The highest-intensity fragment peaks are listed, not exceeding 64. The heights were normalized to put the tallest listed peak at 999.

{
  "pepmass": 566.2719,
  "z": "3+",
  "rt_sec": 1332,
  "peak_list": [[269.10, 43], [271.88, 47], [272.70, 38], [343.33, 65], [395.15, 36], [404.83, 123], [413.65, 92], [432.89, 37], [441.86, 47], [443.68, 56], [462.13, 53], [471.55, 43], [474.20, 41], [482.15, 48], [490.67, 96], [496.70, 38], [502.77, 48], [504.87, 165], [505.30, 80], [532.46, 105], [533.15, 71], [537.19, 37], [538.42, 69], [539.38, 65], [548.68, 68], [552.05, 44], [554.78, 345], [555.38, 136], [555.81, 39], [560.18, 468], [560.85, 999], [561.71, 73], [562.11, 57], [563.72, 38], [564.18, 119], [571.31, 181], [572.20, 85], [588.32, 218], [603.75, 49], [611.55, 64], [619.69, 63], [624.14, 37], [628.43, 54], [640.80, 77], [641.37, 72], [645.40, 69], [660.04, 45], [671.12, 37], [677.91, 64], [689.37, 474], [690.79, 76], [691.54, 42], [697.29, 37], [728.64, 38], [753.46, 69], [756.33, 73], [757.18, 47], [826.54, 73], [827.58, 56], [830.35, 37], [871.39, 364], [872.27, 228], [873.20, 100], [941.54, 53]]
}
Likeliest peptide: RADVEGQDHTNGIER
Probability: 0.99
Mods: none
Formula: C67H109N25O27
Mass error: +0.8 ppm
Backbone bonds with an ion: 9 of 14
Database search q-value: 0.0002
Residues whose order the peaks leave open: R1-A2, V4-E5, G6-Q7, I13-R15
Ion assignments:
y6: 689.37
precursor-H2O(3+): 560.18
b8: 871.39
b8 M+1: 872.27
y5: 588.32
b5: 571.31
b9(2+): 504.87
b10(2+): 555.38
y7-H2O(2+): 404.83
y10(2+): 564.18
y13(3+): 490.67
y7(2+): 413.65
b5 M+1: 572.20
b12(2+): 640.80
b7: 756.33
b3: 343.33
y12(2+): 677.91
y8: 941.54
y4: 474.20

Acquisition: Species of origin: Arabidopsis thaliana. The proteins underwent trypsin digestion. Setup: Orbitrap Fusion, HCD. Fragment masses are of low resolution, good to about 0.5 m/z.